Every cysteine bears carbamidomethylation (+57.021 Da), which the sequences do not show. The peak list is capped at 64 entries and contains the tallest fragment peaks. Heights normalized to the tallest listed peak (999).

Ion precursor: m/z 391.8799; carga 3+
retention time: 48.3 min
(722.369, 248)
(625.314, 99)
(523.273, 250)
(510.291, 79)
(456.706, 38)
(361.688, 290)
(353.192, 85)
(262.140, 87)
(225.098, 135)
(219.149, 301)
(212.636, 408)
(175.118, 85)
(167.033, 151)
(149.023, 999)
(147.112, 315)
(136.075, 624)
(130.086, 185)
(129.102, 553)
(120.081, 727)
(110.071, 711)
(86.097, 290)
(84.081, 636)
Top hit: HSKVPDSLYK, 0.99
Elemental formula: C53H84N14O16
Precursor error: -0.9 ppm
Bond coverage: 6 of 9
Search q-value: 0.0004
Source protein: Cell division coordinator CpoB (cpoB, P0A130)
Location: 218-227
Fragment ions: y1 at 147.112 | y4 at 510.291 | y5 at 625.314 | y6 at 722.369 | y6^2 at 361.688 | b2 at 225.098 | b3 at 353.192 | y1-H2O at 129.102 | y1-NH3 at 130.086 | immonium K-NH3 at 84.081 | immonium L/I at 86.097 | immonium H at 110.071 | immonium Y at 136.075

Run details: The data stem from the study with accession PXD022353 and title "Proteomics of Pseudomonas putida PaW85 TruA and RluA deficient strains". The origin of the sample is Pseudomonas putida KT2440. Sample details: strain: PaW85 (KT2440 isogenic); material: whole cells; genotype: rluA deletion; medium: M9 glucose + casamino acids; time: mid-log phase. The peptides result from digestion with trypsin. Recorded on LTQ Orbitrap XL.